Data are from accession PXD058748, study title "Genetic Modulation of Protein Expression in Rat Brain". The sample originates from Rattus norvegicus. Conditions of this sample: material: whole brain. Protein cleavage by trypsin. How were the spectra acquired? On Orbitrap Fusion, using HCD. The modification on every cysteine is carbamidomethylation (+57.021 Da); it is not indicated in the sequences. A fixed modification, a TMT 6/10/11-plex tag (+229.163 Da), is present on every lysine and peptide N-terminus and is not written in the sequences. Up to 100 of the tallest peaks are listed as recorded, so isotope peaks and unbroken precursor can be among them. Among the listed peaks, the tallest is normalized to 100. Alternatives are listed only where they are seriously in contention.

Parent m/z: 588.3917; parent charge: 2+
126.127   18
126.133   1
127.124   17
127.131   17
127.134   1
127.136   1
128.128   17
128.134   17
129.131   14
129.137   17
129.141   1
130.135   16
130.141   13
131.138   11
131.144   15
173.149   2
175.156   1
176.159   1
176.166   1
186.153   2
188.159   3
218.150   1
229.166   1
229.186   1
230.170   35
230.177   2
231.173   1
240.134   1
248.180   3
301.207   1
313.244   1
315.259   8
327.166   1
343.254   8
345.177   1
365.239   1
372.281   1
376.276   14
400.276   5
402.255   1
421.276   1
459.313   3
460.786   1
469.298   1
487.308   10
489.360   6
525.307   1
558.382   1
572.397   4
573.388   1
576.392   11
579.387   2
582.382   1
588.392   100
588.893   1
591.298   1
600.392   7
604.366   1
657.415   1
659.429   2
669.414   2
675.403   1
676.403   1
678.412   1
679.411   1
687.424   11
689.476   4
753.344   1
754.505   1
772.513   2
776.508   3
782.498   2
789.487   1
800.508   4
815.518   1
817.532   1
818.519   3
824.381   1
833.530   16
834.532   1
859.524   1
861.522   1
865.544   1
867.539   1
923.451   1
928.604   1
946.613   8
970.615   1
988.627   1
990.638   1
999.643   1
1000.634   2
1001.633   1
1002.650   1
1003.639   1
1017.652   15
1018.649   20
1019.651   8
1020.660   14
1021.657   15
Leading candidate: LGSLSLK - 0.70; LGSISLK - 0.30
Mass alone cannot separate the I and L versions.
Observed mass: 1174.769 Da
Peak assignments for the leading candidate:
- 376.276: y1
- 489.360: y2
- 576.392: y3
- 689.476: y4
- 776.508: y5
- 833.530: y6
- 343.254: b1
- 400.276: b2
- 487.308: b3
- 600.392: b4
- 687.424: b5
- 800.508: b6
- 558.382: y3-H2O
- 815.518: y6-H2O
- 469.298: b3-H2O
- 582.382: b4-H2O
- 669.414: b5-H2O
- 782.498: b6-H2O
- 315.259: a1
- 372.281: a2
- 459.313: a3
- 572.397: a4
- 659.429: a5
- 772.513: a6
- 579.387: prec-H2O++
- 588.392: prec++
- 345.177: internal GSLS
- 230.170: cleaved tag
- 126.127: reporter
- 126.133: reporter
- 127.124: reporter
- 127.131: reporter
- 127.134: reporter
- 127.136: reporter
- 128.128: reporter
- 128.134: reporter
- 129.131: reporter
- 129.137: reporter
- 129.141: reporter
- 130.135: reporter
- 130.141: reporter
- 131.138: reporter
- 131.144: reporter
- 231.173: cleaved tag isotope
- 588.893: prec++ isotope
- 834.532: y6 isotope